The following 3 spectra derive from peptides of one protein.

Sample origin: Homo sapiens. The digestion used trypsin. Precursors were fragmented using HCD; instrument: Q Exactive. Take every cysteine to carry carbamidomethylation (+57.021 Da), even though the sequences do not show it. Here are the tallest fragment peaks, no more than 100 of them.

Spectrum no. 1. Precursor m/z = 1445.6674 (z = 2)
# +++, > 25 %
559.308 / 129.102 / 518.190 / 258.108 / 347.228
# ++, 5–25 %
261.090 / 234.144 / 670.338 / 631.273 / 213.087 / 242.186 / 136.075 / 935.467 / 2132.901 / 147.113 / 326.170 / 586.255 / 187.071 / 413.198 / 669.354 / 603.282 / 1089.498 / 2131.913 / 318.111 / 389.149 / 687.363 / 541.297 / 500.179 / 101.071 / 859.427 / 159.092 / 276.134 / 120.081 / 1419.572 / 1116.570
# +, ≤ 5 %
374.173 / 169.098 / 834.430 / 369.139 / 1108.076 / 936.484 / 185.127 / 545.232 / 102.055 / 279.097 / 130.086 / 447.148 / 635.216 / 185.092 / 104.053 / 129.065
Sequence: AGEMELKPFNGEDYTCITFQPDLSK [0.99]
Peak assignments: y1 147.113, y2 234.144, y3 347.228, y5 559.308, y6 687.363, y7 834.430, b2 129.065, b3 258.108, b4 389.149, b5 518.190, b6 631.273, y1-H2O 129.102, y1-NH3 130.086, y5-H2O 541.297, y6-H2O 669.354, y6-NH3 670.338, b5-H2O 500.179, a2 101.071, a6 603.282, internal-PD-CO 185.092, internal-GE 187.071, internal-PD 213.087, internal-LK 242.186, internal-EM 261.090, internal-FQ 276.134, internal-DY 279.097, internal-GEM 318.111, internal-PDL 326.170, internal-MEL 374.173, internal-PFNGE 545.232, E immonium 102.055, M immonium 104.053, F immonium 120.081, Y immonium 136.075

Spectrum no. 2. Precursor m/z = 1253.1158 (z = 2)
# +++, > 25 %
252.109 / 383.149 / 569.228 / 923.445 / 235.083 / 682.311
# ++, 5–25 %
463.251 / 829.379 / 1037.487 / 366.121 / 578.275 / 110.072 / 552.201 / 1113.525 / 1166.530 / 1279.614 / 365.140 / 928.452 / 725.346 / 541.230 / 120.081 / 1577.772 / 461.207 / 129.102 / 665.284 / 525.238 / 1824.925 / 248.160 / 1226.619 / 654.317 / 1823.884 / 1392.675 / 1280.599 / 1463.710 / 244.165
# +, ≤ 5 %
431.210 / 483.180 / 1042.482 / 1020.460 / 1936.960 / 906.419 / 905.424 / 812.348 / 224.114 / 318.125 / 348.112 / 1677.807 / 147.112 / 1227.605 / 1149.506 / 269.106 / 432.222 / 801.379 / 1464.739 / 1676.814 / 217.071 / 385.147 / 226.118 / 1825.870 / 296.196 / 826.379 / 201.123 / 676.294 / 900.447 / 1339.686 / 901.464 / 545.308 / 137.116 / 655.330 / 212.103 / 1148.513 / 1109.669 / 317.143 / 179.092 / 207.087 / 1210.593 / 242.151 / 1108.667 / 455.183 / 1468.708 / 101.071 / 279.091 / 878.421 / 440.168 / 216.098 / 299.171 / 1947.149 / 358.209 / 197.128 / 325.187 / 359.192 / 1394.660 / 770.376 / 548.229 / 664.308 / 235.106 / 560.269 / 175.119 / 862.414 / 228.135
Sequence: NHMWIFVNALIENPTFDSQTK [0.99]
Peak assignments: y1 147.112, y2 248.160, y4 463.251, y5 578.275, y6 725.346, y8 923.445, y9 1037.487, y10 1166.530, y11 1279.614, y14 1577.772, b2 252.109, b3 383.149, b4 569.228, b5 682.311, b6 829.379, b7 928.452, b8 1042.482, b9 1113.525, b10 1226.619, b11 1339.686, y1-H2O 129.102, y3-H2O 358.209, y3-NH3 359.192, y5-H2O 560.269, y8-H2O 905.424, y8-NH3 906.419, y9-NH3 1020.460, y10-H2O 1148.513, y10-NH3 1149.506, b2-NH3 235.083, b3-H2O 365.140, b3-NH3 366.121, b4-NH3 552.201, b5-H2O 664.308, b5-NH3 665.284, b6-NH3 812.348, a2 224.114, a4 541.230, a5 654.317, a6 801.379, a7 900.447, internal-NP 212.103, internal-SQ 216.098, internal-HM 269.106, internal-NAL 299.171, internal-SQT 317.143, internal-MW 318.125, internal-MWI 431.210, internal-FVNA 432.222, internal-HMW 455.183, internal-PTFDS 548.229, internal-PTFDSQ 676.294, Q immonium 101.071, H immonium 110.072, F immonium 120.081

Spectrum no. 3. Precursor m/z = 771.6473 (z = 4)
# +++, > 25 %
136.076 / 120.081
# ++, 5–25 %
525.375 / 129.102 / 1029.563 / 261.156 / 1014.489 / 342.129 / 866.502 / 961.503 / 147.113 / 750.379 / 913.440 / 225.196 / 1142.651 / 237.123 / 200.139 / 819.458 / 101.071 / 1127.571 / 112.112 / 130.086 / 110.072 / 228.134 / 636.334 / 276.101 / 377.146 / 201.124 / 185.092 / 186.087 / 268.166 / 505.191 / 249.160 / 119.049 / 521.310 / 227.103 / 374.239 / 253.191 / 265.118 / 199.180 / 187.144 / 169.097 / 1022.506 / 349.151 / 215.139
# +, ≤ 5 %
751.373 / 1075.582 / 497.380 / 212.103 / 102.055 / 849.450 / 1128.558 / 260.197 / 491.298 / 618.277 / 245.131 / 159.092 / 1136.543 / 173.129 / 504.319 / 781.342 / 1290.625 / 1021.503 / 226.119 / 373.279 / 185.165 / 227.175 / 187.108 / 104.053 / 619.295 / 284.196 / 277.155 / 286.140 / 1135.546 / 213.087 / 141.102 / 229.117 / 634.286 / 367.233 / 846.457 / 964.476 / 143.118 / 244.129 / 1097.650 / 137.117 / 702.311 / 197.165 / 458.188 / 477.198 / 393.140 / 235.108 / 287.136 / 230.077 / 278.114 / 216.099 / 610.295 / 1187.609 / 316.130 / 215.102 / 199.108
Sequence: KLLGLPEDYLYGQTTTYLTYNDFINK [0.99]
Peak assignments: y1 147.113, y2 261.156, y3 374.239, y4 521.310, y5 636.334, y6 750.379, y7 913.440, y8 1014.489, y9 1127.571, y10 1290.625, b5 525.375, b8 866.502, b9 1029.563, b10 1142.651, y1-H2O 129.102, y1-NH3 130.086, y2-NH3 244.129, b7-H2O^2 367.233, a5 497.380, internal-GQ 186.087, internal-LT-CO 187.144, internal-PE-CO 199.108, internal-LL-CO 199.180, internal-IN-CO 200.139, internal-LT 215.139, internal-PE 227.103, internal-LL 227.175, internal-IN 228.134, internal-ND 230.077, internal-TY-CO 237.123, internal-YL-CO 249.160, internal-TY 265.118, internal-GLP 268.166, internal-YL 277.155, internal-YN 278.114, internal-LLG 284.196, internal-GQT 287.136, internal-PED 342.129, internal-YGQ 349.151, internal-NDF 377.146, internal-YND 393.140, internal-PEDY 505.191, internal-PEDYL 618.277, internal-PEDYLY 781.342, Q immonium 101.071, E immonium 102.055, F immonium 120.081, Y immonium 136.076

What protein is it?
DNA topoisomerase 2-alpha (TOP2A, P11388).